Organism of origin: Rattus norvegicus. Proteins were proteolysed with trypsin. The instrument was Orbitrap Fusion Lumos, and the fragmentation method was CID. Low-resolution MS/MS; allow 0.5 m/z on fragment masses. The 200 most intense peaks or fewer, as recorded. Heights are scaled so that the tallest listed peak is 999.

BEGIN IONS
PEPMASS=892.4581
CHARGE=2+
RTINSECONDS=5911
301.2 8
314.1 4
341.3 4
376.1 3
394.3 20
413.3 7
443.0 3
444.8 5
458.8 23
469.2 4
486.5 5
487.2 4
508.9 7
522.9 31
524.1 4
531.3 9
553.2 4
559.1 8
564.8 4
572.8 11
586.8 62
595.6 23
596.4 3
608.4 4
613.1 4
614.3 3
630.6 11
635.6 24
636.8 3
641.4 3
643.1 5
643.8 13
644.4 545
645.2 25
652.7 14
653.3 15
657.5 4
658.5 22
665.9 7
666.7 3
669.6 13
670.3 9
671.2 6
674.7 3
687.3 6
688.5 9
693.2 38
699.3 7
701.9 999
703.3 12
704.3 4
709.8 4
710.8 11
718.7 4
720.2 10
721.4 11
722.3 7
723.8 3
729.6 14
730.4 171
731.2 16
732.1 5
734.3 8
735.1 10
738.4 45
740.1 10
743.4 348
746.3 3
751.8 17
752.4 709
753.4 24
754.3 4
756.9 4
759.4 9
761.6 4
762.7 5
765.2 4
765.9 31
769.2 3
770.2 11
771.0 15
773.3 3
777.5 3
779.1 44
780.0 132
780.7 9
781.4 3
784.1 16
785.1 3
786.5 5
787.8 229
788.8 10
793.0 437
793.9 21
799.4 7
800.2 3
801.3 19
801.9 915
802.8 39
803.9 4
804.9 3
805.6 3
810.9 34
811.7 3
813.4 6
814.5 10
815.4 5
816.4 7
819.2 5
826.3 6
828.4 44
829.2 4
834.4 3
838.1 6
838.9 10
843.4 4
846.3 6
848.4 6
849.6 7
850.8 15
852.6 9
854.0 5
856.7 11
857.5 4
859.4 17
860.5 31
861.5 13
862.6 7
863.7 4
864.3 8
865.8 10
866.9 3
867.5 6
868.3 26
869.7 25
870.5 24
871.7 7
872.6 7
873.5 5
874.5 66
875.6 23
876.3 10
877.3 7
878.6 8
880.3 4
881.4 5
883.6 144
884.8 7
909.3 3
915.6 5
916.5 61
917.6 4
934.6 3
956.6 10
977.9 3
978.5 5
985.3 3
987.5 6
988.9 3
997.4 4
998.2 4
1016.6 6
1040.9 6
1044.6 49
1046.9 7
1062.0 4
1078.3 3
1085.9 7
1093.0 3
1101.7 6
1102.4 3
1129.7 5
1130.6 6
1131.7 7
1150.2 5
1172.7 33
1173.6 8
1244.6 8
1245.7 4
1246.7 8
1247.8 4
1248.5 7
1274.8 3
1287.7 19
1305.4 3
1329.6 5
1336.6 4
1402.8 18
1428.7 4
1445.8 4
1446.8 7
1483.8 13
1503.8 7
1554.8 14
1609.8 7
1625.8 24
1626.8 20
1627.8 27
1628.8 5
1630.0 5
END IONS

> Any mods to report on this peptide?
Reportable modification: yes; a TMT 6/10/11-plex tag on the N-terminus and a TMT 6/10/11-plex tag on K2.

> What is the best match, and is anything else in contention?
[TMT6plex]-AK[TMT6plex]EEQQDDTVY
Confidence: very high

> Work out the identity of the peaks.
ion	m/z
b5++	522.9
b6++	586.8
b7++	644.4
b2	658.5
b8++	701.9
b9-H2O++	743.4
b9++	752.4
b3	787.8
b3 isotope	788.8
b10-H2O++	793.0
b10++	801.9
y7	868.3
precursor-H2O++	883.6
b4	916.5
b4 isotope	917.6
b5	1044.6
b6	1172.7
b6 isotope	1173.6